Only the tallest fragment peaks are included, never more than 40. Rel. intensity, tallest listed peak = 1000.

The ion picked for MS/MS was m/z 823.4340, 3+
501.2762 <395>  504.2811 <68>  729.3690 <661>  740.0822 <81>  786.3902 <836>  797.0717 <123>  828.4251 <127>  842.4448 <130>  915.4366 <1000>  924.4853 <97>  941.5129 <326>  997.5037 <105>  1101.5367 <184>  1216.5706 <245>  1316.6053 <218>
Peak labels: y4+ (501.2762), b7+ (729.3690), y7+ (786.3902), b8+ (828.4251), y8+ (915.4366), b9-NH3+ (924.4853), b9+ (941.5129), y19-NH3++ (997.5037), y10+ (1101.5367), y11+ (1216.5706)
First choice: VLNMVDGVLLVVDSVEGPMPQTR (confidence 0.90)
Formula: C107H182N28O34S2; Monoisotopic mass: 2467.2815 Da; Matched intensity: 87%; Cleavages seen: 8 of 22; Precursor neutral mass: 2467.280 Da; Order not shown by the fragments: V1-G7, L10-V12, S14-V15, G17-M19, P20-R23

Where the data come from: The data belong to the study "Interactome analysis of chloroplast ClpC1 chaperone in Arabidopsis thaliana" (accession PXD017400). The biological material was derived from Arabidopsis thaliana. Recorded for this sample: material: rosette leaf, StrepTactin affinity eluate. The proteins had been digested by trypsin. Mass spectrometer used: Q Exactive.